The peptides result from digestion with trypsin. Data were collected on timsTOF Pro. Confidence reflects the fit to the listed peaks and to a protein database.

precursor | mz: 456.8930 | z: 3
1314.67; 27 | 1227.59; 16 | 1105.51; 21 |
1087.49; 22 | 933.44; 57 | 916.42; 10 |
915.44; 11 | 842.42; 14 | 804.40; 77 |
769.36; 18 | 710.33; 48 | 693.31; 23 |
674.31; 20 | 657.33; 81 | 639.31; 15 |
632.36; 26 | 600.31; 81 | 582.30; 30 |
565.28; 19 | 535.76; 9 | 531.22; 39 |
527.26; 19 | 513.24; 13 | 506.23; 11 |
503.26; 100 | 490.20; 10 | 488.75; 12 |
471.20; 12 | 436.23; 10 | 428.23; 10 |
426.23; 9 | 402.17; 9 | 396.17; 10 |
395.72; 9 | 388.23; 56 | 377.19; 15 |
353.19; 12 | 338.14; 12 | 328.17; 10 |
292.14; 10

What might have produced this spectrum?
NLAHEFGPDNVR
Conf.: very high
Next best: none in contention

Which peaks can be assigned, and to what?
292.14 y5-NH3++ | 338.14 int. AHE | 388.23 y3+ | 436.23 b4+ | 471.20 int. HEFG | 503.26 y4+ | 535.76 y9++ | 565.28 b5+ | 582.30 y5-H2O+ | 600.31 y5+ | 639.31 y6-H2O+ | 657.33 y6+ | 769.36 b7+ | 804.40 y7+ | 915.44 y8-H2O+ | 916.42 y8-NH3+ | 933.44 y8+

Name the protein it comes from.
D-xylose 1-dehydrogenase (CCNA_03172, A0A0H3CCJ8), residues 173 to 184.